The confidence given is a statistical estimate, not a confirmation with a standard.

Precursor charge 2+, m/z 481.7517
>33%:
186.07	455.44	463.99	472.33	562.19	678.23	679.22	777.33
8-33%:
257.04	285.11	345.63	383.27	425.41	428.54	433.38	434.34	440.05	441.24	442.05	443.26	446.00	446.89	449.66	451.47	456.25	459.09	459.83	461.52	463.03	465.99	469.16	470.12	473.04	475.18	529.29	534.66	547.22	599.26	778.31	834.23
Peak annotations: b2 186.07; a3 257.04; b3 285.11; p-H2O++ 472.33; y5 547.22; y6 678.23; y6 M+1 679.22; y7 777.33; y7 M+1 778.31; y8 834.23
Putative peptide: [Carbamidomethyl]-AGVMDALTK
Confidence in the match: doubtful, 30%
Alternative assignments: something else (leaning, 70%)

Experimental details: The sample material stems from Pieris rapae rapae. Conditions of this sample: health: wild-caught adult male. For digestion, trypsin was used. Spectra were recorded on Orbitrap Fusion Lumos using CID fragmentation. The fragment scans are low resolution (about ±0.5 m/z).